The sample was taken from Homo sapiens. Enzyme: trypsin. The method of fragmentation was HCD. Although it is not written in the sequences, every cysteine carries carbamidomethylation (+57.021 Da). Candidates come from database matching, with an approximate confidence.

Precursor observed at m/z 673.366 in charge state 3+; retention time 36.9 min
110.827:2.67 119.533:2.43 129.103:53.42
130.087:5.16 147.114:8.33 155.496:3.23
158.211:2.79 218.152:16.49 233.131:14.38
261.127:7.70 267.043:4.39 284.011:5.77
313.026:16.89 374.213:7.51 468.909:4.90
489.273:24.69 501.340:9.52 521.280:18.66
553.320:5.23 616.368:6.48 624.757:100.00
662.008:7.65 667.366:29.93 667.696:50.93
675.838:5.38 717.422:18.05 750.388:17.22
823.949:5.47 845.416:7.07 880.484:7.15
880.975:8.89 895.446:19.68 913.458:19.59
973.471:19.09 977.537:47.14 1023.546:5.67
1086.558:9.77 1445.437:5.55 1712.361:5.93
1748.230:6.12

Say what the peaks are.
147.114 (y1 +K), 218.152 (y2 +A), 501.340 (y5 +GII), 616.368 (y6 +N[Deamidated]), 717.422 (y7 +T), 880.484 (y8 +Y), 977.537 (y9 +P), 489.273 (y9 2+), 553.320 (y10 2+ +K), 823.949 (y14 2+), 880.975 (y15 2+ +N), 750.388 (b6), 913.458 (b7 +Y), 521.280 (b8 2+ +K), 129.103 (y1-H2O), 130.087 (y1-NH3), 895.446 (b7-H2O), 1023.546 (b8-H2O), 667.366 (parent-H2O 3+), 667.696 (parent-NH3 3+), 233.131 (int. PY-CO), 261.127 (int. PY)

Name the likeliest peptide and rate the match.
{"EKNHQLYKPYTN[Deamidated]GIIAK": "99%"}

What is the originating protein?
Glycerol-3-phosphate acyltransferase 4 (GPAT4, Q86UL3), residues 67 to 83.

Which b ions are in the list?
b6, b7 and b8.